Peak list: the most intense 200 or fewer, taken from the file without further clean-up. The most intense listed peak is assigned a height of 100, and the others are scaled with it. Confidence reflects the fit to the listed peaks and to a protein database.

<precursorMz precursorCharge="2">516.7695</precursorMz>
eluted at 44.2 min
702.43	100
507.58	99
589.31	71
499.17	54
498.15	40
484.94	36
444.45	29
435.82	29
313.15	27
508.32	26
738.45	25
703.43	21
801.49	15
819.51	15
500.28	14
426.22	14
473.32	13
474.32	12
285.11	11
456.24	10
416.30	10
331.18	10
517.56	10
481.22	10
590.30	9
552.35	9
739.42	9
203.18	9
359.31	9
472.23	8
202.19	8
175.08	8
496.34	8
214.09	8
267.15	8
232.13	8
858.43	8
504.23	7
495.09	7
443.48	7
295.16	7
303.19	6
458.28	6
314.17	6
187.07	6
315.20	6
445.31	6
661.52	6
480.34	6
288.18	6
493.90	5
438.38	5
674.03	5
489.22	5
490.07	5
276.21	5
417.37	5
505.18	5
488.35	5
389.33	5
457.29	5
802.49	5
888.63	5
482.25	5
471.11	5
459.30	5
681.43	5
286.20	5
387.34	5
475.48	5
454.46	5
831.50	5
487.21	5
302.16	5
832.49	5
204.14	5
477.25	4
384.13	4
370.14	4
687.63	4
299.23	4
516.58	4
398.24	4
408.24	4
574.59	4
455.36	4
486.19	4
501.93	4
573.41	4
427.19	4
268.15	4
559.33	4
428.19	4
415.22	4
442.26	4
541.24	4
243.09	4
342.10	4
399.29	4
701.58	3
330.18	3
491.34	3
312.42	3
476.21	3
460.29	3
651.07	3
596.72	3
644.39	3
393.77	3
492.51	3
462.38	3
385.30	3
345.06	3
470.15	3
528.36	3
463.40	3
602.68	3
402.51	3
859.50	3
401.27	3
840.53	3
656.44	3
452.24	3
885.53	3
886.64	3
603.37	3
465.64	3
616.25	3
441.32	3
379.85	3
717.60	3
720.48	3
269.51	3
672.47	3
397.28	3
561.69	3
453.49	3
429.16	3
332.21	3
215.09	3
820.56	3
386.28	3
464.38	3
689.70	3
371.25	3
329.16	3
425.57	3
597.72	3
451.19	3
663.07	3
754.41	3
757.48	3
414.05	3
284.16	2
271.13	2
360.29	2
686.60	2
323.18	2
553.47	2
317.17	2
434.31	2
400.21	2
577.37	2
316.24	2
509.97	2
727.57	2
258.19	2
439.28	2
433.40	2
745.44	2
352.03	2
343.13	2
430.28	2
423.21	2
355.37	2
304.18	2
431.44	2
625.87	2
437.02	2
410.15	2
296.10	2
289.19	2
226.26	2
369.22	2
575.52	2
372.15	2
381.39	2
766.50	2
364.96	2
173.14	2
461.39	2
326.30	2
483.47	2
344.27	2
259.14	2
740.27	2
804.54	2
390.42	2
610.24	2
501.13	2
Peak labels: 175.08 = y1; 214.09 = b3-H2O; 232.13 = b3; 313.15 = b4-H2O; 331.18 = b4; 359.31 = y3; 360.29 = y3 isotope; 416.30 = a5; 426.22 = b5-H2O; 427.19 = b5-H2O isotope; 456.24 = y4-H2O; 473.32 = y9^2; 474.32 = y4; 475.48 = y4 isotope; 507.58 = prec-H2O^2; 559.33 = b6; 589.31 = y5; 590.30 = y5 isotope; 702.43 = y6; 703.43 = y6 isotope; 801.49 = y7; 802.49 = y7 isotope; 858.43 = b9; 859.50 = b9 isotope
Putative peptide: SGSVLDDALR
Reliability: almost certain
Error: -0.3 ppm
From protein: Type-4 uracil-DNA glycosylase (FQA18_06460, A0A558GCG5)
Protein positions: 58-67
Organism: Haloferax volcanii
Stretches of unproven order: G2-S3, A8-L9

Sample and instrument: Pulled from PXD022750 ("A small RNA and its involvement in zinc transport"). organism=Haloferax volcanii. Digestion: trypsin. Acquisition details: instrument LTQ Orbitrap Velos, fragmentation CID. Fragment masses are of low resolution, good to about 0.5 m/z.